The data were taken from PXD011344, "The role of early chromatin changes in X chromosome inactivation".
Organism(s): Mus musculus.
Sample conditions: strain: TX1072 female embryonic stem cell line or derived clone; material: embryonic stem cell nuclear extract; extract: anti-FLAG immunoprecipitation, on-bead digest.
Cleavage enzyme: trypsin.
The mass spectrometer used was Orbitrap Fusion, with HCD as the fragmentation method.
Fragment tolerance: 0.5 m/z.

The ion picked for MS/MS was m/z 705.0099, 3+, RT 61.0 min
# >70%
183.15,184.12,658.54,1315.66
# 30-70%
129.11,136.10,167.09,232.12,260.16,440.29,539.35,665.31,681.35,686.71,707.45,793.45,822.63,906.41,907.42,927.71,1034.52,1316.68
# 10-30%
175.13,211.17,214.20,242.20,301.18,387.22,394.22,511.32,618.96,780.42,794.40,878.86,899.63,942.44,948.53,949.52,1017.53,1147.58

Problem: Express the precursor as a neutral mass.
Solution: By the relation M = (m/z − 1.00728) × 3, M is 2112.008 Da.

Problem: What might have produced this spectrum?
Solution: QMPIGGDVPALQLQYDHCK
Certainty: confident, 99%

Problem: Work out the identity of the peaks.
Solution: 129.11 y1-H2O, 136.10 imm(Y), 232.12 a2 or y2-H2O, 242.20 b2-H2O, 260.16 b2, 387.22 y3, 618.96 y17+++, 658.54 y11++, 665.31 y5, 681.35 b7-H2O, 780.42 b8-H2O, 793.45 y6, 794.40 y6 M+1, 822.63 y15++, 878.86 y16++, 906.41 y7, 907.42 y7 M+1, 927.71 y17++, 948.53 b10-H2O, 1017.53 y8-NH3, 1034.52 y8, 1147.58 y9, 1315.66 y11, 1316.68 y11 M+1

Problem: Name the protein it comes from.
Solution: Utrophin (Utrn, E9Q6R7), residues 2583 to 2601 (shared; other genes: 1).

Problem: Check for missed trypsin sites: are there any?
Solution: No missed cleavages.

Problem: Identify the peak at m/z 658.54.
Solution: The peak at m/z 658.54 is y11++: the last 11 residues (PALQLQYDHCK), charge 2+.